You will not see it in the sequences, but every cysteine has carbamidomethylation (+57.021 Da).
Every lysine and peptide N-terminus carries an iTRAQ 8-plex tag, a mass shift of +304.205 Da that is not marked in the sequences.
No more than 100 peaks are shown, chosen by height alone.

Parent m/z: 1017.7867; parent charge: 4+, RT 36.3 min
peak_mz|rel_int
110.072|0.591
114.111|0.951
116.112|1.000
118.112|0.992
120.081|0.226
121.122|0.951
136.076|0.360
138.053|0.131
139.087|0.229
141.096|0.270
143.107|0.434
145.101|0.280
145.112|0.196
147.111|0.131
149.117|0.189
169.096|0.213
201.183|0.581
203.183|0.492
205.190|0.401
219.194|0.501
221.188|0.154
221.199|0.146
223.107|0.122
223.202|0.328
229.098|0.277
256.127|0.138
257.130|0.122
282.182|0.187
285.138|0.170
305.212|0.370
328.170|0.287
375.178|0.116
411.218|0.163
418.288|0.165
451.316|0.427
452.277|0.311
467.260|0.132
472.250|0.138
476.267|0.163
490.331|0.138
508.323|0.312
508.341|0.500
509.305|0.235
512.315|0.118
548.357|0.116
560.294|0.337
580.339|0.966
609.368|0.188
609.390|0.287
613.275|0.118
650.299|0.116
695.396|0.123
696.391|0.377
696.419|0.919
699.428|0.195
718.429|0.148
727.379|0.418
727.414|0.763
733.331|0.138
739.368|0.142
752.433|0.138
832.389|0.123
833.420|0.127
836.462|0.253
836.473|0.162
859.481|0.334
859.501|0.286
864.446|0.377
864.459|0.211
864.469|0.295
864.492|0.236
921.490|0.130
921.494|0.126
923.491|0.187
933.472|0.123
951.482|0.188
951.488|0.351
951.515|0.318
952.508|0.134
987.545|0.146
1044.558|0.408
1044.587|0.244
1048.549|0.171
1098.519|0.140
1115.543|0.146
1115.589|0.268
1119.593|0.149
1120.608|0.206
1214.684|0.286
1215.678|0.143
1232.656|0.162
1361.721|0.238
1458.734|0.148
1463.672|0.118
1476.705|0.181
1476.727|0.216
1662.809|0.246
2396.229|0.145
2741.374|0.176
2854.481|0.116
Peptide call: FGAFHSPALEDADFDGKPMVLVAGQYSTGK
Est. probability: 99%
Alternatives: none
Modified residues: only the fixed ones
Formula: C164[13C]21H283N44[15N]3O53S
Calculated mass: 4067.1231 Da
Precursor error: -1.3 ppm
Intensity explained: 56%
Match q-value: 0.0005
Species: Felis catus
Measured neutral mass: 4067.118 Da
Stretches of unproven order: A12-D13, F14-V20
Annotation: 451.316 = y(1), 508.341 = y(2), 609.390 = y(3), 696.419 = y(4), 859.481 = y(5), 987.545 = y(6), 1044.558 = y(7), 1115.589 = y(8), 1214.684 = y(9), 452.277 = b(1), 509.305 = b(2), 580.339 = b(3), 727.414 = b(4), 864.469 = b(5), 951.488 = b(6), 1048.549 = b(7), 1119.593 = b(8), 560.294 = b(8)(2+), 1232.656 = b(9), 1361.721 = b(10), 1476.727 = b(11), 1662.809 = b(13), 2741.374 = b(20), 2854.481 = b(21), 490.331 = y(2)-18, 933.472 = b(6)-18, 1458.734 = b(11)-18, 2396.229 = b(17)-18, 836.473 = a(5), 169.096 = PA internal, 229.098 = PM internal, 256.127 = SPA internal, 282.182 = PAL internal, 328.170 = PMV internal, 110.072 = imm H, 136.076 = imm Y, 305.212 = whole tag, 114.111 = tag reporter, 116.112 = tag reporter, 118.112 = tag reporter, 121.122 = tag reporter, 1215.678 = y(9) iso1

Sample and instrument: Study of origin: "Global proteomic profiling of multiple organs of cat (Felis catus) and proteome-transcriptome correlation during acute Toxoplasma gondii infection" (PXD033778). The sample material stems from Felis catus. Sample conditions: time: 7 days post-infection. The proteins had been digested by trypsin. MS instrument: TripleTOF 5600.